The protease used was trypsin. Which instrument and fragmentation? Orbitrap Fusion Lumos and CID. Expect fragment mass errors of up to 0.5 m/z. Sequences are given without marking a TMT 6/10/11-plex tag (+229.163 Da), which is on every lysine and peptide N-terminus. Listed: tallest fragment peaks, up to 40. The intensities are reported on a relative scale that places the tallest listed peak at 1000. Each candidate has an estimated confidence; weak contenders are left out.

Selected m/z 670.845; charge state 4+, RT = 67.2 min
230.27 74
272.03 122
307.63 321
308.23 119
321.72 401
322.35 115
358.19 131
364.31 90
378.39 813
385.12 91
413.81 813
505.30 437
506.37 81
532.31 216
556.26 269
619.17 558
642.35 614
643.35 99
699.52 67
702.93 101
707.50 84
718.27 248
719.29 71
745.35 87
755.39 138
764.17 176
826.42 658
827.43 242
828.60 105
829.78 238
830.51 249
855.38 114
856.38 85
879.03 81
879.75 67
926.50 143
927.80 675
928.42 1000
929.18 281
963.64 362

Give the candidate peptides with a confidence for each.
QFHLAPVMDEEEVAHWFLPR - firm, 99%

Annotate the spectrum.
y2 at 272.03 | b3++ at 321.72 | b1 at 358.19 | b4++ at 378.39 | y3 at 385.12 | b5++ at 413.81 | b2 at 505.30 | b2 iso1 at 506.37 | y4 at 532.31 | y15+++ at 619.17 | b3 or y10++ at 642.35 | b10++ at 699.52 | y5 at 718.27 | y5 iso1 at 719.29 | b4 at 755.39 | b11++ or y12++ at 764.17 | b5 at 826.42 | b5 iso1 at 827.43 | y13++ at 829.78 | y6 at 855.38 | y14++ at 879.75 | y7 at 926.50 | y15++ at 928.42 | y16++ at 963.64

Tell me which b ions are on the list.
b1, b2, b3, b4, b5 and b10.

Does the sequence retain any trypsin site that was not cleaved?
Missed sites: 0.